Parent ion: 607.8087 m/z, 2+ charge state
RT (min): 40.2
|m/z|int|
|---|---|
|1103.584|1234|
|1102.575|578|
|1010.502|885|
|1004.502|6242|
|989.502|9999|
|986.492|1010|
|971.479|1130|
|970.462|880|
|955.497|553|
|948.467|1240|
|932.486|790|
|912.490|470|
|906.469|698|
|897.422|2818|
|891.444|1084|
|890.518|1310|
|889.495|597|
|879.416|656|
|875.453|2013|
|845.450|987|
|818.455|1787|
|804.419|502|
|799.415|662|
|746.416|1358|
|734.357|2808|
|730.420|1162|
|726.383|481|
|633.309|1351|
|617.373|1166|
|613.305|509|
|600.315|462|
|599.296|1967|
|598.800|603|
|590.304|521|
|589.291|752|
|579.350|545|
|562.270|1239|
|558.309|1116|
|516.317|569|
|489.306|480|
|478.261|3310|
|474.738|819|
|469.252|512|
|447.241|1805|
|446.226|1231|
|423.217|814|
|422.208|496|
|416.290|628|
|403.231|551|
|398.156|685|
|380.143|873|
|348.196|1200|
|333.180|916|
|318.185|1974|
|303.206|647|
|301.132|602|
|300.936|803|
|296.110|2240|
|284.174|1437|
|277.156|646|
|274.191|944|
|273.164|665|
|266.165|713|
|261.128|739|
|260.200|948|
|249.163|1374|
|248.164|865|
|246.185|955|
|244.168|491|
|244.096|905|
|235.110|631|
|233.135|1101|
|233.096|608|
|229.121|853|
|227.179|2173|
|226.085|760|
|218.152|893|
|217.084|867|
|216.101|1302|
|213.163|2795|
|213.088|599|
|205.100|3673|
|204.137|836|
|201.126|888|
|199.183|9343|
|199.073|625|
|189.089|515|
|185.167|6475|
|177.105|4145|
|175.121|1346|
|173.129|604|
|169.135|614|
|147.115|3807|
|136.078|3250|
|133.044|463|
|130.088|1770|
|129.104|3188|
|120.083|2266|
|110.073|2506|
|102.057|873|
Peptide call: GFLYTAN[+0.9840]YHK [probable, 90%]
Precursor mass error: +21.4 ppm; Backbone bonds with an ion: 8 of 9; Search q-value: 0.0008; Measured neutral mass: 1213.603 Da; Order taken from the database: G1-F2
Annotated peaks:
- 110.073: imm H
- 120.083: imm F
- 129.104: y1-H2O
- 130.088: y1-NH3
- 136.078: imm Y
- 147.115: y1
- 177.105: a2
- 205.100: b2
- 266.165: y2-H2O
- 284.174: y2
- 318.185: b3
- 447.241: y3
- 562.270: y4
- 598.800: parent-H2O^2+
- 599.296: parent-NH3^2+
- 633.309: y5
- 734.357: y6
- 879.416: y7-H2O
- 897.422: y7
- 1010.502: y8

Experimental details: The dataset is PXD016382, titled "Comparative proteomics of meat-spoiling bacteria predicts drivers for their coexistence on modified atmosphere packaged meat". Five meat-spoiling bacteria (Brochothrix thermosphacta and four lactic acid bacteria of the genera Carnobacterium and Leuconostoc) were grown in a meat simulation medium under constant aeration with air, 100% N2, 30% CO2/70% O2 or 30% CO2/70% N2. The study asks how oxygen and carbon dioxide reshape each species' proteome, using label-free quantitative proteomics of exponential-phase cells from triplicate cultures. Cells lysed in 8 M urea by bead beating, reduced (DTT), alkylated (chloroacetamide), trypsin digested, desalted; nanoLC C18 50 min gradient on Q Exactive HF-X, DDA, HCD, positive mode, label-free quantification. Recorded for this sample: material: bacterial cells; medium: meat simulation medium; time: exponential growth phase. The proteins underwent trypsin digestion. Spectra from Q Exactive HF-X, fragmentation method HCD.